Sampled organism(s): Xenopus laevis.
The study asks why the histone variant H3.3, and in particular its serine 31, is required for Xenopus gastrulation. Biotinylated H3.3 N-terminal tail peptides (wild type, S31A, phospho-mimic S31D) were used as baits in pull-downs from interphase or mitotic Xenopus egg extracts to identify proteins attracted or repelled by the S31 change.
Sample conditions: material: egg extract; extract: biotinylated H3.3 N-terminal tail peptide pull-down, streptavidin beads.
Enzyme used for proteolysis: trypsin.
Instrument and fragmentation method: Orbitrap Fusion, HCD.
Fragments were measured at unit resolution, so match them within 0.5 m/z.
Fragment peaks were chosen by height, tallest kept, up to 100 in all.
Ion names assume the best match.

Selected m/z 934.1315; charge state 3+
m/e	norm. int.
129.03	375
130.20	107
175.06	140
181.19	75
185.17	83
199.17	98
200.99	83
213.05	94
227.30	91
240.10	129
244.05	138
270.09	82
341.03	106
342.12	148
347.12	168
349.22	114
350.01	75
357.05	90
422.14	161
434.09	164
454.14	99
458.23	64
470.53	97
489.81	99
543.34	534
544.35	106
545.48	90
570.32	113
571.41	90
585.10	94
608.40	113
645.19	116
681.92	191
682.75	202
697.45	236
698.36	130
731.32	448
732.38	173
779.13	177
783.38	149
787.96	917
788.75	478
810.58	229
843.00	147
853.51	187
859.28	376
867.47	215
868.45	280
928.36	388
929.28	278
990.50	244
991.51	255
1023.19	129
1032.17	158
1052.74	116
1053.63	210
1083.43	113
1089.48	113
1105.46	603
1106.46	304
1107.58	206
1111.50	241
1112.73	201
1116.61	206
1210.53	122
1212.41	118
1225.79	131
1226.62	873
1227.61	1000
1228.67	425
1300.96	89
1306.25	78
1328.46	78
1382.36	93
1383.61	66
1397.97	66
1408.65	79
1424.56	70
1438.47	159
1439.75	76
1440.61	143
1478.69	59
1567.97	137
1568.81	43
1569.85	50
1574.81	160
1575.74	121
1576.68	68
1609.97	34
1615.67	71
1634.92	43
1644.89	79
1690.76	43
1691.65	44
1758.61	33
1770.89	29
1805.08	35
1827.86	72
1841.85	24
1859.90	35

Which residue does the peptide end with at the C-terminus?
Arginine (R).

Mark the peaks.
- b22²⁺, 1227.61
- y14²⁺, 787.96
- b11, 1226.62
- y10, 1105.46
- y5, 543.34
- y7, 731.32
- prec-H2O³⁺, 928.36
- y8, 859.28
- a1, 129.03
- y10 M+1, 1106.46
- y9, 990.50
- b10, 1111.50
- b6, 697.45
- b7, 810.58
- b8, 867.47
- y20²⁺, 1116.61
- y12²⁺, 681.92
- y7 M+1, 732.38
- y3, 347.12
- y14, 1574.81
- y1, 175.06
- b6 M+1, 698.36
- y14 M+1, 1575.74
- y19²⁺, 1052.74
- b6²⁺, 349.22
- y5 M+1, 544.35

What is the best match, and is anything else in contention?
1. RELAVQLGMLDPDEKDMQGMPVTAR: 99%

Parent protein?
Peroxiredoxin-6 (prdx6.S, Q7SYQ4), residues 107 to 131.